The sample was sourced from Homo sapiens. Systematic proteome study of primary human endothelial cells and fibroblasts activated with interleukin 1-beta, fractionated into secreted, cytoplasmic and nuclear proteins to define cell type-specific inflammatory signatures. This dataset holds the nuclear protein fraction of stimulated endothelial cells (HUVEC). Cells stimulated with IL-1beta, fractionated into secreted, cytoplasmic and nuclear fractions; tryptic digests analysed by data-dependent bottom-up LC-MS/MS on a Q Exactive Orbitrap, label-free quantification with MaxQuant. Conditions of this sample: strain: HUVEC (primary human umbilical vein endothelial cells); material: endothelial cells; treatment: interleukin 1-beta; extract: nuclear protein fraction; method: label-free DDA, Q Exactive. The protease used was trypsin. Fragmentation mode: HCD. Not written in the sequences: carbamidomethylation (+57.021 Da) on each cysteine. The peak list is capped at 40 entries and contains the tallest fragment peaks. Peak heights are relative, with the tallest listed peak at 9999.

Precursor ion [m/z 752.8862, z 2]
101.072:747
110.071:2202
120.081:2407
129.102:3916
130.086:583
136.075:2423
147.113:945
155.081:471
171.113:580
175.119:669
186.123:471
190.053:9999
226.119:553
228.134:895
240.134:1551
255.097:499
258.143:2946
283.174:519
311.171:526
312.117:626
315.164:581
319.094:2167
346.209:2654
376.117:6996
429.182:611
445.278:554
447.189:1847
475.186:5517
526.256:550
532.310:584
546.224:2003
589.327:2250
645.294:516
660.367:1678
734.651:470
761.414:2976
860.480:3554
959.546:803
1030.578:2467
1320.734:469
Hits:
1. [Acetyl]-M[Oxidation]EGVAVVTAGSVGAAK | 99%
Chemical formula: C63H109N17O23S
Precursor error: -1.6 ppm
Bonds covered: 13 of 15
Protein match: Polycomb group RING finger protein 6 (PCGF6, Q9BYE7)
Residues: 1-16
Taxon: Homo sapiens
Order not shown by the fragments: G13-A15
Identified fragments:
147.113 → y1
346.209 → y4
445.278 → y5
532.310 → y6
589.327 → y7
660.367 → y8
761.414 → y9
860.480 → y10
959.546 → y11
1030.578 → y12
190.053 → b1
319.094 → b2
376.117 → b3
475.186 → b4
546.224 → b5
645.294 → b6
129.102 → y1-H2O
130.086 → y1-NH3
255.097 → b2-CH4SO
312.117 → b3-CH4SO
447.189 → a4
171.113 → internal-VA
228.134 → internal-GVA
315.164 → internal-AGSV